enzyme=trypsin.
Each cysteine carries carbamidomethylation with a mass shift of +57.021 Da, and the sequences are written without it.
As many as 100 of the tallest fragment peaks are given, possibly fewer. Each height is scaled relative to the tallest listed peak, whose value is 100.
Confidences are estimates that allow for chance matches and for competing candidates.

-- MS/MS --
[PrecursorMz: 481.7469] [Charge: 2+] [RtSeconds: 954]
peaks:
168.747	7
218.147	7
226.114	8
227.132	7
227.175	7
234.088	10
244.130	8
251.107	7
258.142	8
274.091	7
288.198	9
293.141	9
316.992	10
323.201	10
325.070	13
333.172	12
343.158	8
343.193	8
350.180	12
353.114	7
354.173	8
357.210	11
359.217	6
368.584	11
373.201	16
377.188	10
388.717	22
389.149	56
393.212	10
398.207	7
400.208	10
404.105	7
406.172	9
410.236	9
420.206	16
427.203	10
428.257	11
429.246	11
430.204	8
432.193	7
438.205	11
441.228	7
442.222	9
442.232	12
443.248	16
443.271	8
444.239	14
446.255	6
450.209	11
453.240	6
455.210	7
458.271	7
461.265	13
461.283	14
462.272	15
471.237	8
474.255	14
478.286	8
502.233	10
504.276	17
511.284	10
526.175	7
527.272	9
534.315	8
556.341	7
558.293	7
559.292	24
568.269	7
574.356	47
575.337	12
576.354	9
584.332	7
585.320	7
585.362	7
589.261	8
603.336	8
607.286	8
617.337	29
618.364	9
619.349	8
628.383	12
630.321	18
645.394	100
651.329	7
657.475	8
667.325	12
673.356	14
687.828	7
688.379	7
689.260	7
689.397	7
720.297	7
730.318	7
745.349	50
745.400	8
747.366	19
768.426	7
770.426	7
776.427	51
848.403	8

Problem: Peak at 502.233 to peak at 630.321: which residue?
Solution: gap=128.088; residue=lysine (K); residue mass=128.095

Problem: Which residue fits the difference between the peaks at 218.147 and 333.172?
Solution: Gap 115.025: aspartate (D), residue mass 115.027.

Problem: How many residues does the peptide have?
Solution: A total of 9 residues.

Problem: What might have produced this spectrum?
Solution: GEMALKDAK, 99%

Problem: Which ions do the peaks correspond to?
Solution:
- 218.147: y(2)
- 333.172: y(3)
- 461.265: y(4)
- 574.356: y(5)
- 645.394: y(6)
- 323.201: y(6)^2
- 776.427: y(7)
- 388.717: y(7)^2
- 453.240: y(8)^2
- 389.149: b(4)
- 502.233: b(5)
- 630.321: b(6)
- 745.349: b(7)
- 444.239: y(4)-17
- 556.341: y(5)-18
- 357.210: LKD internal

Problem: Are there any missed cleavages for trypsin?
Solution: 1 missed, following K6.